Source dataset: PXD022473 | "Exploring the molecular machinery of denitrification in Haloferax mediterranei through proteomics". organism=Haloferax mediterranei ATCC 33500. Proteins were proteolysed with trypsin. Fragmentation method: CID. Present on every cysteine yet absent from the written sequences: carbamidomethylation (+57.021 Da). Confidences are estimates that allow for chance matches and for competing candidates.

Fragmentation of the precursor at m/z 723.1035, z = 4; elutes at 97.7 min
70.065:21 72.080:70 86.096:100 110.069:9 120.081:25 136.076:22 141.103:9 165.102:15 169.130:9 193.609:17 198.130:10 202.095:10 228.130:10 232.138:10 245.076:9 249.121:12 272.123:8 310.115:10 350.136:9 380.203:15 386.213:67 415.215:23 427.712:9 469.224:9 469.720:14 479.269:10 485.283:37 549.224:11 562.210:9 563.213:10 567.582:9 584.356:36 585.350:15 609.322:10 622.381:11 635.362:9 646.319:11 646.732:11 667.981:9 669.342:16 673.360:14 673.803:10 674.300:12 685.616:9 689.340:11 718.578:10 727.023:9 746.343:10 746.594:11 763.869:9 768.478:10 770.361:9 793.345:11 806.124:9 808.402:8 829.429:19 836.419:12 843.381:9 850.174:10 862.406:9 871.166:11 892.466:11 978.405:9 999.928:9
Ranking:
1. GHDFVLNATFDEVDPADYDALVVPGGR, 0.90
Chemical formula: C129H189N33O43; Error: +8.0 ppm; Matched intensity: 56%; Source protein: DJ-1/PfpI family protein (pfpI, I3R4A3); Residues: 64-90; Precursor neutral mass: 2888.385 Da
Peak labels:
70.065 21 P immonium
72.080 70 V immonium
86.096 100 L/I immonium
110.069 9 H immonium
120.081 25 F immonium
136.076 22 Y immonium
141.103 9 none
165.102 15 none
169.130 9 none
193.609 17 y4 2+
198.130 10 none
202.095 10 none
228.130 10 none
232.138 10 y2
245.076 9 int. DE
249.121 12 int. TF
272.123 8 none
310.115 10 b3
350.136 9 int. ADY
380.203 15 none
386.213 67 y4
415.215 23 none
427.712 9 b8 2+
469.224 9 b9-H2O 2+
469.720 14 b9-NH3 2+
479.269 10 none
485.283 37 y5
549.224 11 none
562.210 9 none
563.213 10 none
567.582 9 none
584.356 36 y6
585.350 15 none
609.322 10 none
622.381 11 none
635.362 9 none
646.319 11 none
646.732 11 none
667.981 9 none
669.342 16 b6
673.360 14 none
673.803 10 b12 2+
674.300 12 b12 2+ iso1
685.616 9 none
689.340 11 none
718.578 10 none
727.023 9 none
746.343 10 none
746.594 11 none
763.869 9 y15-NH3 2+
768.478 10 y8
770.361 9 none
793.345 11 none
806.124 9 none
808.402 8 none
829.429 19 none
836.419 12 b8-H2O
843.381 9 none
850.174 10 none
862.406 9 none
871.166 11 none
892.466 11 none
978.405 9 none
999.928 9 none